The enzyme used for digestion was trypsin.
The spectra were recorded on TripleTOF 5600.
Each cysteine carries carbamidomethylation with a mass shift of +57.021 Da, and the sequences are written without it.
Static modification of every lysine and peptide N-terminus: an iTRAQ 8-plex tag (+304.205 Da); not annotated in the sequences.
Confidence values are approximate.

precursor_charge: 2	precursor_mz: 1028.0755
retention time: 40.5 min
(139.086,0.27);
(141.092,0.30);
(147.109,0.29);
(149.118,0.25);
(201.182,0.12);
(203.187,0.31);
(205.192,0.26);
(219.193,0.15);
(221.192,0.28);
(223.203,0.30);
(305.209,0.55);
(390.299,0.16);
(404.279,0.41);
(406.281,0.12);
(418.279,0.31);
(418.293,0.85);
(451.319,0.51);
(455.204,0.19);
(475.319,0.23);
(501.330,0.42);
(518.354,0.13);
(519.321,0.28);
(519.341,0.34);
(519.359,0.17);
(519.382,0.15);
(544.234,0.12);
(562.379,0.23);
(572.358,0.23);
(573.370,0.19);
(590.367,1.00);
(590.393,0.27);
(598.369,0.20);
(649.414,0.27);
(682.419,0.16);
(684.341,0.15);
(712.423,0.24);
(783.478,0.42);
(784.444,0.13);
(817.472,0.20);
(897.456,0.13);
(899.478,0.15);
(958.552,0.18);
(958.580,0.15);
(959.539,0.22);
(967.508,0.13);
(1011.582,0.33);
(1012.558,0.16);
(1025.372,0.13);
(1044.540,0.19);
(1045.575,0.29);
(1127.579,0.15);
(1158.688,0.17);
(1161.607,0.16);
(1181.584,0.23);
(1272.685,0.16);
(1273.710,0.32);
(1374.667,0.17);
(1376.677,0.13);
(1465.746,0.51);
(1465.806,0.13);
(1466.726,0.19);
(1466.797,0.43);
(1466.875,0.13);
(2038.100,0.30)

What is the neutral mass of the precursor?
2054.136 Da [(m/z − 1.00728) × 2].

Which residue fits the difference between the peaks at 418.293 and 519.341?
Gap 101.048: threonine (T), residue mass 101.048.

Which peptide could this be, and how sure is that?
LTAPELDIDANFK - 0.99

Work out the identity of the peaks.
418.293 b1 | 451.319 y1 | 783.478 y4 | 501.330 b2-H2O | 519.341 b2 | 1011.582 y6 | 590.393 b3 | 712.423 y3 | 562.379 a3 | 1272.685 b9 | 390.299 a1 | 1465.806 y10

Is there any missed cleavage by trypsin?
No site was missed.

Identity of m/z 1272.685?
m/z 1272.685 represents b9, namely the first 9 residues (LTAPELDID), charge 1+.

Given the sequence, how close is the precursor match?
By calculation the m/z is 1028.0827, which means an error of -7.0 ppm.

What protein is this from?
Titin (TTN, A0ABI8A553), residues 30495 to 30507.